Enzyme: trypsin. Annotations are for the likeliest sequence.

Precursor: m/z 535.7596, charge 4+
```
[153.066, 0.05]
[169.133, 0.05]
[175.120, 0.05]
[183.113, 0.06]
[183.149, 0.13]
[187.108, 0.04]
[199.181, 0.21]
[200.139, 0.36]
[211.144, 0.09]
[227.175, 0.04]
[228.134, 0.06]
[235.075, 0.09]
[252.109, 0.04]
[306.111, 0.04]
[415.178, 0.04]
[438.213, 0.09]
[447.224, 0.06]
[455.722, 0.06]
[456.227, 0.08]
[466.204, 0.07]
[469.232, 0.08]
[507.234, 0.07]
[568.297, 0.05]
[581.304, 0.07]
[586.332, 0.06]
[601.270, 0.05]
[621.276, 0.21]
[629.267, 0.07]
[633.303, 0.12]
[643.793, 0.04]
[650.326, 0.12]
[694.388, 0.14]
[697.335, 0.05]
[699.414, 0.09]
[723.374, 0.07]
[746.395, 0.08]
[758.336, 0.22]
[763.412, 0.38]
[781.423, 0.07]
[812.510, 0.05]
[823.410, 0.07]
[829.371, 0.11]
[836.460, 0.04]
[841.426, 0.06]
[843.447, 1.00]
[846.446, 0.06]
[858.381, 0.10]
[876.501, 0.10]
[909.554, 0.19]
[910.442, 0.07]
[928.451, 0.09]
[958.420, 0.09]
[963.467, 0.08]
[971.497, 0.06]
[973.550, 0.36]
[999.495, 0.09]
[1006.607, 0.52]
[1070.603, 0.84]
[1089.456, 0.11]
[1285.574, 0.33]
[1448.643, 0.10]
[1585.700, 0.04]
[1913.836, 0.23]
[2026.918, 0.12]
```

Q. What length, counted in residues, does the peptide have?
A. 18 residues.

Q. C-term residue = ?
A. Arginine, i.e. R.

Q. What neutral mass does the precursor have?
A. From (m/z − 1.00728) × 4 we get 2139.009 Da.

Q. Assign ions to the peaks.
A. y1 175.120, y4 507.234, y5 621.276, y6 758.336, y7 829.371, y8 958.420, y9 1089.456, y11 1285.574, y12 1448.643, y13 1585.700, y16 1913.836, y17 2026.918, b2 227.175, a2 199.181, int(DVNH) 466.204

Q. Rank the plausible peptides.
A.
- IIDVNHYPVMEAHNSNMR (0.99)

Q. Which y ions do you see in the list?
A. y1, y4, y5, y6, y7, y8, y9, y11, y12, y13, y16 and y17.